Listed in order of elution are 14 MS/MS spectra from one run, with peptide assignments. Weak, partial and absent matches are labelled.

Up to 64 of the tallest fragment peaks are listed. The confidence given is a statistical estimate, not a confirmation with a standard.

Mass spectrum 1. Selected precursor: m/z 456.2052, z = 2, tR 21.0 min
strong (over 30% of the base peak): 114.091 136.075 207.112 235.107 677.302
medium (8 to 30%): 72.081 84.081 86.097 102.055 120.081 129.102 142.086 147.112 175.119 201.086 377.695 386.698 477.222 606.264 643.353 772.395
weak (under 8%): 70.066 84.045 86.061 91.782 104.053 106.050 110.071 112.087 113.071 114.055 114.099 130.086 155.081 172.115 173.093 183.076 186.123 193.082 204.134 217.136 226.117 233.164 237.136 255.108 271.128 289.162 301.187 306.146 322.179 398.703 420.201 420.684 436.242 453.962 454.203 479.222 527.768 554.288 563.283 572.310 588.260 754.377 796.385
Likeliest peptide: AYAEGMNR
Estimated confidence: 99%
Fragment annotation: 175.119 y1 | 289.162 y2 | 420.201 y3 | 477.222 y4 | 606.264 y5 | 677.302 y6 | 420.684 y7++ | 235.107 b2 | 306.146 b3 | 588.260 y5-H2O | 207.112 a2 | 173.093 internal AE-CO | 183.076 internal AE-H2O | 201.086 internal AE | 84.045 immonium E-H2O | 102.055 immonium E | 104.053 immonium M | 112.087 immonium R-NH3 | 136.075 immonium Y

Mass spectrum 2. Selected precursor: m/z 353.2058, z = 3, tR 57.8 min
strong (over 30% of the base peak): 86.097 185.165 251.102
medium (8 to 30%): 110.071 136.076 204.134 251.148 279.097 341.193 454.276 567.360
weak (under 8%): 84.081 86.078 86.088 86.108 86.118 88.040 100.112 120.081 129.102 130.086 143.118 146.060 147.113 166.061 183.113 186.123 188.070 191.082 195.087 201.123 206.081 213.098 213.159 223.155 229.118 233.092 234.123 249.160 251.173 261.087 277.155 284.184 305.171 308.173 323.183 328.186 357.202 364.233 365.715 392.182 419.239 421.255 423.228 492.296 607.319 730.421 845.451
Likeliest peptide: VIDYILHGK
Estimated confidence: 99%
Fragment annotation: 147.113 y1 | 204.134 y2 | 341.193 y3 | 454.276 y4 | 567.360 y5 | 284.184 y5++ | 730.421 y6 | 365.715 y6++ | 845.451 y7 | 423.228 y7++ | 213.159 b2 | 328.186 b3 | 129.102 y1-H2O | 130.086 y1-NH3 | 186.123 y2-H2O | 323.183 y3-H2O | 357.202 y6-NH3++ | 185.165 a2 | 195.087 internal HG | 201.123 internal ID-CO | 223.155 internal LH-CO | 229.118 internal ID | 249.160 internal YI-CO | 251.102 internal DY-CO | 251.148 internal LH | 277.155 internal YI | 279.097 internal DY | 308.173 internal LHG | 364.233 internal ILH | 392.182 internal IDY | 421.255 internal ILHG | 84.081 immonium K-NH3 | 86.097 immonium L/I | 88.040 immonium D | 110.071 immonium H | 136.076 immonium Y

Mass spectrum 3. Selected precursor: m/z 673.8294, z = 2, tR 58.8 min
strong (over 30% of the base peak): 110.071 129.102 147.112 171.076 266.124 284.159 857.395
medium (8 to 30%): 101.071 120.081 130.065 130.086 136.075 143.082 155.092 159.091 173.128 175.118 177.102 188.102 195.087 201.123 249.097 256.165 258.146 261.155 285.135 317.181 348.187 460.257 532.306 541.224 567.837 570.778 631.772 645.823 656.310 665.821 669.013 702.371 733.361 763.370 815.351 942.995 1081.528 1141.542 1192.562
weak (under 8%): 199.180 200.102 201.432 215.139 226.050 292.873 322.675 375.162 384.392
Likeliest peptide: HQAFMAELASNK
Estimated confidence: 90%
Fragment annotation: 147.112 y1 | 261.155 y2 | 348.187 y3 | 532.306 y5 | 1081.528 y10 | 266.124 b2 | 815.351 b7 | 129.102 y1-H2O | 130.086 y1-NH3 | 1192.562 y11-NH3 | 249.097 b2-NH3 | 101.071 immonium Q | 110.071 immonium H | 120.081 immonium F

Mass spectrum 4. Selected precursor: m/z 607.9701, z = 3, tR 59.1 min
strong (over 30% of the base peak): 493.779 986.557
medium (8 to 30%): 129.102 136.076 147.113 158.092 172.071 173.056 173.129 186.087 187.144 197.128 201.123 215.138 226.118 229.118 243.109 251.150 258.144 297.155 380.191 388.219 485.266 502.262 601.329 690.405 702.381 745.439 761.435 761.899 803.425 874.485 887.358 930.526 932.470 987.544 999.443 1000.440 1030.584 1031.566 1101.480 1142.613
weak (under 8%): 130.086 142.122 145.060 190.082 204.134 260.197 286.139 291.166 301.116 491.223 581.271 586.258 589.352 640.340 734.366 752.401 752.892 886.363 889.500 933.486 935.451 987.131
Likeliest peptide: DGQELHPLETTVNPSGK
Estimated confidence: 99%
Fragment annotation: 147.113 y1 | 204.134 y2 | 291.166 y3 | 388.219 y4 | 502.262 y5 | 601.329 y6 | 702.381 y7 | 803.425 y8 | 932.470 y9 | 1142.613 y11 | 640.340 y12++ | 173.056 b2 | 301.116 b3 | 129.102 y1-H2O | 130.086 y1-NH3 | 752.401 y14-H2O++ | 752.892 y14-NH3++ | 145.060 a2 | 380.191 internal ELH

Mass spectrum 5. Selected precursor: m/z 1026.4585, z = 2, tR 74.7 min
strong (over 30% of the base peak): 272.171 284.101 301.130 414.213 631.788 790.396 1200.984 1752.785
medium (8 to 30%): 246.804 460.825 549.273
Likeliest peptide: YHIYNVDEDNPGFSEPR
Estimated confidence: 90%
Fragment annotation: 272.171 y2 | 301.130 b2 | 414.213 b3 | 790.396 b6

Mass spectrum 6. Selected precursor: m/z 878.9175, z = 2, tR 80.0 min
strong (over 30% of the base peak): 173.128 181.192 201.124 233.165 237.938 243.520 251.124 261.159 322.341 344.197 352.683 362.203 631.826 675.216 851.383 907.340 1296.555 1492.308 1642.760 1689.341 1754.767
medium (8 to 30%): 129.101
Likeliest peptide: IFTVAQMDDNSIQM[+15.9949]K
Estimated confidence: 65%
Runners-up: IFTVAQM[+15.9949]DDNSIQMK [25%]
Too few site-determining ions to place the modification firmly.
Fragment annotation, assuming the first: 851.383 y7 | 1296.555 y11 | 261.159 b2 | 362.203 b3 | 129.101 y1-H2O | 344.197 b3-H2O | 233.165 a2

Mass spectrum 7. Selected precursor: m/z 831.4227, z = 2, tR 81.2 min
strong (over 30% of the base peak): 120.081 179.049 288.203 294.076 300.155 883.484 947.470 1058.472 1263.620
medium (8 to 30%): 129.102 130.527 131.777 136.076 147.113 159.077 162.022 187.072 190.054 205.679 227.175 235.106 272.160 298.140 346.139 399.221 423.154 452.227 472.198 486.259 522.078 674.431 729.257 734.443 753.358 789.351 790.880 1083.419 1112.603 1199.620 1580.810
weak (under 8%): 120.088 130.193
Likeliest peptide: DAIVSTQPAMM[+15.9949]VNLR
Estimated confidence: 50%
Runners-up: DAIVSTQPAM[+15.9949]MVNLR [40%]
Too few site-determining ions to place the modification firmly.
Fragment annotation, assuming the first: 288.203 y2 | 947.470 y8 | 1263.620 y11 | 187.072 b2 | 300.155 b3 | 399.221 b4 | 486.259 b5 | 883.484 y8-CH4SO | 1199.620 y11-CH4SO | 159.077 a2 | 272.160 a3

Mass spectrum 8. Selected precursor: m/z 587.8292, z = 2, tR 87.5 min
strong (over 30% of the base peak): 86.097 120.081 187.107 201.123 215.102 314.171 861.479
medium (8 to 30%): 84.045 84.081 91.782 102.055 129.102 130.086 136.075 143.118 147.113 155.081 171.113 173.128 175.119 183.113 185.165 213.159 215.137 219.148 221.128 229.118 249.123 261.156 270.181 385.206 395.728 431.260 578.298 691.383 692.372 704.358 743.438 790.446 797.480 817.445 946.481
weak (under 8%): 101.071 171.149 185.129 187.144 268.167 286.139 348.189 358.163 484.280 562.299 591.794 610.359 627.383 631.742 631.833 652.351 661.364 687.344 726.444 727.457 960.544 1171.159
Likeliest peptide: DVVAVIM[+15.9949]AVNK
Estimated confidence: 99%
Fragment annotation: 147.113 y1 | 261.156 y2 | 431.260 y4 | 578.298 y5 | 691.383 y6 | 790.446 y7 | 395.728 y7++ | 861.479 y8 | 960.544 y9 | 215.102 b2 | 314.171 b3 | 385.206 b4 | 484.280 b5 | 129.102 y1-H2O | 130.086 y1-NH3 | 627.383 y6-CH4SO | 187.107 a2 | 143.118 internal VA-CO | 171.113 internal VA | 185.165 internal VI-CO | 213.159 internal VI | 270.181 internal VVA | 84.081 immonium K-NH3 | 86.097 immonium L/I

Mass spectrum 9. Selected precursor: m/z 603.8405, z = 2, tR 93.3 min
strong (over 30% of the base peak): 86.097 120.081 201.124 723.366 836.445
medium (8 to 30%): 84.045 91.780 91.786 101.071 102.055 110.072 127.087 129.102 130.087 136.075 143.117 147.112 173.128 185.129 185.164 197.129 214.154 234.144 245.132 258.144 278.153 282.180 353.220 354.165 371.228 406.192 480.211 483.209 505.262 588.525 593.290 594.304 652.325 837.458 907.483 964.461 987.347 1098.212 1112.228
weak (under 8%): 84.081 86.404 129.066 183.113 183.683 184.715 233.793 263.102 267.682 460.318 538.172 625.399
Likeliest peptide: LSVAIAFVGDSK
Estimated confidence: 99%
Fragment annotation: 147.112 y1 | 234.144 y2 | 406.192 y4 | 505.262 y5 | 652.325 y6 | 723.366 y7 | 836.445 y8 | 907.483 y9 | 201.124 b2 | 371.228 b4 | 129.102 y1-H2O | 130.087 y1-NH3 | 183.113 b2-H2O | 282.180 b3-H2O | 353.220 b4-H2O | 173.128 a2 | 185.129 internal AI | 258.144 internal SVA | 84.081 immonium K-NH3 | 86.097 immonium L/I | 120.081 immonium F

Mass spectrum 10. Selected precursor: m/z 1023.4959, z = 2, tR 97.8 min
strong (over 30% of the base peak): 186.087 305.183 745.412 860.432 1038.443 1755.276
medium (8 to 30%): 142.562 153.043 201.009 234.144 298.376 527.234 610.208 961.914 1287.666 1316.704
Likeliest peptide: GQLGSSNDWQLDPTELASK
Estimated confidence: 90%
Fragment annotation: 234.144 y2 | 305.183 y3 | 745.412 y7 | 860.432 y8 | 1287.666 y11 | 186.087 b2

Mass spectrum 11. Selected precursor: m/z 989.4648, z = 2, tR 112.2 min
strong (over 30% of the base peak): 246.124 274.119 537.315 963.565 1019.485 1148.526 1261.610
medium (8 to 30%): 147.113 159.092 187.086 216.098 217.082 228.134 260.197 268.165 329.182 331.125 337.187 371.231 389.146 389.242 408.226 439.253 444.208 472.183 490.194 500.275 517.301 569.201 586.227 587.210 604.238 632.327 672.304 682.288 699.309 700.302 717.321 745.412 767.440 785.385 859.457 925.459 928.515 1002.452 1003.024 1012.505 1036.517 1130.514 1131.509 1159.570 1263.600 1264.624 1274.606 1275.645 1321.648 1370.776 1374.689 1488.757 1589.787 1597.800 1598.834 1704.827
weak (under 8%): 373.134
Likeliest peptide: SWDTNLIEC[+57.0215]NLDQELK
Estimated confidence: 99%
Fragment annotation: 147.113 y1 | 260.197 y2 | 389.242 y3 | 517.301 y4 | 632.327 y5 | 745.412 y6 | 859.457 y7 | 1019.485 y8 | 1148.526 y9 | 1261.610 y10 | 1374.689 y11 | 1589.787 y13 | 1704.827 y14 | 274.119 b2 | 389.146 b3 | 490.194 b4 | 604.238 b5 | 717.321 b6 | 371.231 y3-H2O | 500.275 y4-NH3 | 1002.452 y8-NH3 | 1130.514 y9-H2O | 1131.509 y9-NH3 | 472.183 b4-H2O | 586.227 b5-H2O | 587.210 b5-NH3 | 699.309 b6-H2O | 700.302 b6-NH3 | 246.124 a2 | 216.098 internal TN | 217.082 internal DT | 228.134 internal NL | 329.182 internal TNL | 331.125 internal DTN | 373.134 internal DQE | 444.208 internal DTNL | 159.092 immonium W
Probable second peptide in the scan: KPAAGLSAAPVPPAAAPLLDFSSDSVPPAPR, charge 3, m/z 989.87; its peaks: 537.315 y5 | 767.440 b9 | 963.565 b11 | 1012.505 y10 | 1159.570 y11 | 1274.606 y12 | 1370.776 b16

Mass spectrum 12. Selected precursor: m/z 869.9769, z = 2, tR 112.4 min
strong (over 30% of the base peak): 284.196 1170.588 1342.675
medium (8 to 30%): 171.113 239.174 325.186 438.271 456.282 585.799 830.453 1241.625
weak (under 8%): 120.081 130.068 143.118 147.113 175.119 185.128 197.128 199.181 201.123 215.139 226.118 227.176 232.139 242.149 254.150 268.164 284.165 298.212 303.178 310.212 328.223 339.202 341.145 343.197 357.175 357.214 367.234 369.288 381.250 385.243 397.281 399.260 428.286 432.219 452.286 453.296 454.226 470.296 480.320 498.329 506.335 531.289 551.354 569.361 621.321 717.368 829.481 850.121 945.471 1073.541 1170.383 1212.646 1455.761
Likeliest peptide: VALITAPQDLWVEAGR
Estimated confidence: 99%
Fragment annotation: 175.119 y1 | 232.139 y2 | 303.178 y3 | 432.219 y4 | 531.289 y5 | 717.368 y6 | 830.453 y7 | 945.471 y8 | 1073.541 y9 | 1170.588 y10 | 585.799 y10++ | 1241.625 y11 | 621.321 y11++ | 1342.675 y12 | 1455.761 y13 | 171.113 b2 | 284.196 b3 | 397.281 b4 | 498.329 b5 | 569.361 b6 | 480.320 b5-H2O | 551.354 b6-H2O | 143.118 a2 | 369.288 a4 | 185.128 internal AL | 197.128 internal IT-H2O | 199.181 internal LI-CO | 215.139 internal IT | 226.118 internal PQ | 227.176 internal LI | 298.212 internal ALI | 310.212 internal LIT-H2O | 328.223 internal LIT | 341.145 internal PQD | 357.175 internal QDL | 399.260 internal ALIT | 454.226 internal PQDL

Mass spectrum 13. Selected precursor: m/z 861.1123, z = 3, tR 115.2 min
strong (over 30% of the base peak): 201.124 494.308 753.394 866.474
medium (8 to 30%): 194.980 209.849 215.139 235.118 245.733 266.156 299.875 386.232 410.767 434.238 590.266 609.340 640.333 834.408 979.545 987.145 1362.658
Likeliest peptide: VTSEGALAEM[+15.9949]LGADLQILSGDPHLK
Estimated confidence: 90%
Fragment annotation: 494.308 y4 | 609.340 y5 | 753.394 y7 | 866.474 y8 | 979.545 y9 | 201.124 b2 | 640.333 b7-H2O | 235.118 internal PH

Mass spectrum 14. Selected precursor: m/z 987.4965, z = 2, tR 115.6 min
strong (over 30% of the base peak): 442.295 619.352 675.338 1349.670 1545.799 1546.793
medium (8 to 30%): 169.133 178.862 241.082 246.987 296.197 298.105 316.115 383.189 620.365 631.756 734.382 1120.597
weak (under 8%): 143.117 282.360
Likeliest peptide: EEGLPVPELFEDPLFSR
Estimated confidence: 90%
Fragment annotation: 619.352 y5 | 734.382 y6 | 1349.670 y11 | 675.338 y11++ | 1545.799 y13 | 316.115 b3 | 241.082 b2-H2O | 298.105 b3-H2O | 1546.793 y13 iso1

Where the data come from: Organism(s): Mus musculus. Frozen retinas ground in liquid nitrogen, lysed in SDC buffer, reduced with TCEP, alkylated with chloroacetamide, digested with Lys-C and trypsin, desalted on C18; label-free DDA LC-MS/MS on Q Exactive, MaxQuant/MaxLFQ quantification. Digestion enzyme: trypsin. Instrument and fragmentation method: Q Exactive, HCD.